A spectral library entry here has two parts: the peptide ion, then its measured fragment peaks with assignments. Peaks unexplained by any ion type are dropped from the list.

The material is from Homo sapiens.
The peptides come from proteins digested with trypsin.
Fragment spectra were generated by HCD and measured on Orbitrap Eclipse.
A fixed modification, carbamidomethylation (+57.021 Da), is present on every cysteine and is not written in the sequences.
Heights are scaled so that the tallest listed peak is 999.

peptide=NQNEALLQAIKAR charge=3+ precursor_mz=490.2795
175.119[526](y1) 226.083[496](b2-NH3) 243.109[358](b2) 244.093[272](int(NE))
315.131[366](int(NEA)) 343.720[218](y6++) 374.254[350](y3) 400.263[724](y7++)
456.805[571](y8++) 487.338[327](y4) 492.325[541](y9++) 547.840[202](y10-H2O++)
556.846[392](y10++) 558.375[944](y5) 613.867[560](y11++) 686.435[999](y6)
799.518[782](y7) 912.604[373](y8) 983.640[278](y9)
Confidence in the match: 0.99

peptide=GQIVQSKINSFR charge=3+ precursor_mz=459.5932
120.080[999](F immonium) 169.060[133](b2-NH3) 175.119[142](y1) 186.087[285](b2)
198.087[68](int(QS-H2O)) 216.098[59](int(QS)) 228.134[53](int(VQ)) 481.265[160](y8-H2O++)
481.760[234](y8-NH3++) 490.268[68](y8++) 523.265[137](y4) 539.806[127](y9++)
636.351[165](y5) 764.447[63](y6) 851.478[235](y7) 979.528[101](y8)
Confidence in the match: 0.99